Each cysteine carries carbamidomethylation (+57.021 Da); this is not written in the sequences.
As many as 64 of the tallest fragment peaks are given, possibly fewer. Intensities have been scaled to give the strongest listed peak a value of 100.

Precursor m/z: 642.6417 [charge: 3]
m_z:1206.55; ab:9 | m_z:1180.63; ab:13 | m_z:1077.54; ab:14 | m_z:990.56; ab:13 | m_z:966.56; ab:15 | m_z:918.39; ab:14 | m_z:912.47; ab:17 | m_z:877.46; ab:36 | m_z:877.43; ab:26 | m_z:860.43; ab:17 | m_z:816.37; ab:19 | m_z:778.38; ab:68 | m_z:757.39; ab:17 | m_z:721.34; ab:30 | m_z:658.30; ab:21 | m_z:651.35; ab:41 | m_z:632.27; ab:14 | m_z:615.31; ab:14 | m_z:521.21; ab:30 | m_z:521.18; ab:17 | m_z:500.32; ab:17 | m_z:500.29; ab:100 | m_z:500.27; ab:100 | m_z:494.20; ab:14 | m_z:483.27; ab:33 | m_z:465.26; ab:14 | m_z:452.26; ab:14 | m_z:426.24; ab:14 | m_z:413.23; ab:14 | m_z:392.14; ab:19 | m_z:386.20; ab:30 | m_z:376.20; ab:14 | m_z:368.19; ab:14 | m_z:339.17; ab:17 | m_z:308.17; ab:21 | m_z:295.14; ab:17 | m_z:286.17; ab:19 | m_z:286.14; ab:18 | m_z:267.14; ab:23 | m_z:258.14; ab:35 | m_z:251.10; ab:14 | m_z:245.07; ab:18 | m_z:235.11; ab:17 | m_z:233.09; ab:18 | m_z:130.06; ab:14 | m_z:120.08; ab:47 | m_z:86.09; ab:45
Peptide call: EDFFFYSLVYDPQQK (confidence 0.99)
Modifications: none
Chemical formula: C93H124N18O27
Calculated mass: 1924.8883 Da
Share of listed intensity explained: 44%
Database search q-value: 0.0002
Taxon: Homo sapiens
Precursor neutral mass: 1924.903 Da
Order taken from the database: E1-D2, F4-Y6, S7-L8, P12-K15
Annotation:
m_z:1206.55; ab:9; assignment:n/a | m_z:1180.63; ab:13; assignment:n/a | m_z:1077.54; ab:14; assignment:y(9) | m_z:990.56; ab:13; assignment:n/a | m_z:966.56; ab:15; assignment:n/a | m_z:918.39; ab:14; assignment:n/a | m_z:912.47; ab:17; assignment:n/a | m_z:877.46; ab:36; assignment:n/a | m_z:877.43; ab:26; assignment:y(7) | m_z:860.43; ab:17; assignment:n/a | m_z:816.37; ab:19; assignment:n/a | m_z:778.38; ab:68; assignment:y(6) | m_z:757.39; ab:17; assignment:n/a | m_z:721.34; ab:30; assignment:n/a | m_z:658.30; ab:21; assignment:n/a | m_z:651.35; ab:41; assignment:n/a | m_z:632.27; ab:14; assignment:n/a | m_z:615.31; ab:14; assignment:y(5) | m_z:521.21; ab:30; assignment:b(4)-18 | m_z:521.18; ab:17; assignment:n/a | m_z:500.32; ab:17; assignment:n/a | m_z:500.29; ab:100; assignment:y(4) | m_z:500.27; ab:100; assignment:n/a | m_z:494.20; ab:14; assignment:n/a | m_z:483.27; ab:33; assignment:y(4)-17 | m_z:465.26; ab:14; assignment:n/a | m_z:452.26; ab:14; assignment:n/a | m_z:426.24; ab:14; assignment:n/a | m_z:413.23; ab:14; assignment:n/a | m_z:392.14; ab:19; assignment:b(3) | m_z:386.20; ab:30; assignment:y(3)-17 | m_z:376.20; ab:14; assignment:n/a | m_z:368.19; ab:14; assignment:n/a | m_z:339.17; ab:17; assignment:n/a | m_z:308.17; ab:21; assignment:n/a | m_z:295.14; ab:17; assignment:FF internal | m_z:286.17; ab:19; assignment:n/a | m_z:286.14; ab:18; assignment:n/a | m_z:267.14; ab:23; assignment:n/a | m_z:258.14; ab:35; assignment:y(2)-17 | m_z:251.10; ab:14; assignment:YS internal | m_z:245.07; ab:18; assignment:b(2) | m_z:235.11; ab:17; assignment:n/a | m_z:233.09; ab:18; assignment:n/a | m_z:130.06; ab:14; assignment:n/a | m_z:120.08; ab:47; assignment:immonium F | m_z:86.09; ab:45; assignment:immonium L/I

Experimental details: Organism(s): Homo sapiens. Sample details: material: induced pluripotent stem cells; strain: 32R1-P32. Protease used: trypsin. Instrument | TripleTOF 5600.